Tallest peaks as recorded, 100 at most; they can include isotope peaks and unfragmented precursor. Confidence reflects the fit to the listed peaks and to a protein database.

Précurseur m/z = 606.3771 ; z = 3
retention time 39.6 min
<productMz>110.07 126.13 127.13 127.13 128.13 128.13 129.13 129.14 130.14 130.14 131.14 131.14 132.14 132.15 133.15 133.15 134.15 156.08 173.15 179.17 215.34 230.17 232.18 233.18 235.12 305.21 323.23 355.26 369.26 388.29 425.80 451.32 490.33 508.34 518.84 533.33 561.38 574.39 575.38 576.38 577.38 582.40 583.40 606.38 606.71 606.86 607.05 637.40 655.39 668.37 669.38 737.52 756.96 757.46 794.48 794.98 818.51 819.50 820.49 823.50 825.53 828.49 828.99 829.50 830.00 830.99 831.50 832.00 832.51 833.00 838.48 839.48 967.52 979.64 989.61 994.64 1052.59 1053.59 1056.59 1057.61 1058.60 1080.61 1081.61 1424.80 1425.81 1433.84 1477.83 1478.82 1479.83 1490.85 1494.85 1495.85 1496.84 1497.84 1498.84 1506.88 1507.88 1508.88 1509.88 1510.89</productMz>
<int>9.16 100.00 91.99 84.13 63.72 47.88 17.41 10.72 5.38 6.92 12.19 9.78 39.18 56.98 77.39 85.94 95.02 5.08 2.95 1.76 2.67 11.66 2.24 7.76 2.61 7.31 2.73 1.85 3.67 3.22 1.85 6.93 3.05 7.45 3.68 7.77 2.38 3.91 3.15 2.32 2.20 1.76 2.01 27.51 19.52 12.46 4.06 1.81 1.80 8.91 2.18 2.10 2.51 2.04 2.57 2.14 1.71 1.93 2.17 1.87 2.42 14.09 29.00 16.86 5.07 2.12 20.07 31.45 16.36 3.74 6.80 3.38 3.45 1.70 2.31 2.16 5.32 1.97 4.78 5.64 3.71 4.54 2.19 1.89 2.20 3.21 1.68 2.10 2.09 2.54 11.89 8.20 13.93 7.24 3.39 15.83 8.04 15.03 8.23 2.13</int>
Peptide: [+304.2071]-K[+304.2071]LEGLC[+57.0215]GK[+304.2071], 99%
Theoretical neutral mass: 1816.1062 Da
Precursor mass error: +1.8 ppm
Backbone bonds with an ion: 7 of 7
Source protein: RCC1 and BTB domain-containing protein 1 (RCBTB1, Q8NDN9)
Protein positions: 67-74
Protein's organism: Homo sapiens
Observed mass: 1816.109 Da
Peaks accounted for: y1 451.32, y2 508.34, y3 668.37, y5 838.48, y6 967.52, y7 1080.61, b1 737.52, b1^2 369.26, b2^2 425.80, b3 979.64, b3^2 490.33, b4^2 518.84, b5^2 575.38, b6^2 655.39, p^3 606.38, whole tag 305.21, reporter 126.13, reporter 127.13, reporter 127.13, reporter 128.13, reporter 128.13, reporter 129.13, reporter 129.14, reporter 130.14, reporter 130.14, reporter 131.14, reporter 131.14, reporter 132.14, reporter 132.15, reporter 133.15, reporter 133.15, reporter 134.15, p^3 13C 606.71, p^3 13C2 607.05, y3 13C 669.38, y5 13C 839.48, y7 13C 1081.61

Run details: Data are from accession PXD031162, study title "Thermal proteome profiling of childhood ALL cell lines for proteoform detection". The biological source of the sample is Homo sapiens. Digest: trypsin. Mass spectrometer Q Exactive HF, fragmentation HCD.